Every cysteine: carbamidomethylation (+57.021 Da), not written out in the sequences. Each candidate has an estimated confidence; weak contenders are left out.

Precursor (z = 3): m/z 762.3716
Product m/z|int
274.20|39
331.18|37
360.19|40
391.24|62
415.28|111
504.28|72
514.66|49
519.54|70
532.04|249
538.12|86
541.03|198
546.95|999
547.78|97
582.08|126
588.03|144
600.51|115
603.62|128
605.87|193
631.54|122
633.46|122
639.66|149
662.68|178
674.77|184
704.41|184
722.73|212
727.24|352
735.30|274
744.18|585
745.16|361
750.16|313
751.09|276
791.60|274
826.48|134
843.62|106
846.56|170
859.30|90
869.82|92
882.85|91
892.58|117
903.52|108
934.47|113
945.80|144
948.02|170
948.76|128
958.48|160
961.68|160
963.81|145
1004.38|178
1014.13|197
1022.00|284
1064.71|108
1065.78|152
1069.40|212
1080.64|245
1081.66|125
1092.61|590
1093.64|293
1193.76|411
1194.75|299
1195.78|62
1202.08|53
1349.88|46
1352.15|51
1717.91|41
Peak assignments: y6 704.41, y10 1092.61, y10++ 546.95, y11++ 603.62, y15++ 843.62, b4 415.28, b8 846.56, b10 1080.64, b10++ 541.03, b11 1193.76, b13++ 674.77, y10-H2O++ 538.12, b10-H2O++ 532.04, a3 274.20, b6 or y5-NH3 600.51, y7 or b15++ 791.60, b10 M+1 1081.66, y10 M+1 1093.64, b11 M+1 1194.75
Proposed peptide: M[Oxidation]GPIGQVFSM[Oxidation]LPGFSSELMPK
ID confidence: 0.90
Alternative assignments: none close
Formula: C102H161N23O30S3
Calculated mass: 2284.0942 Da
Precursor error: -0.5 ppm
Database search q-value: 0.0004
Neutral mass: 2284.093 Da
Residues whose order the peaks leave open: M1-I4, G5-Q6, V7-F8, S9-M10, P12-G13, F14-S15, S16-K21

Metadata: Source organism: Populus tremula x Populus alba. Experimental condition: strain: INRA 717-1B4; material: leaf; extract: chitin bead affinity pull-down, SDS-PAGE gel slice in-gel tryptic digest. Proteolysis was carried out with trypsin. Note that the instrument was LTQ Orbitrap Velos. Fragment masses are of low resolution, good to about 0.5 m/z.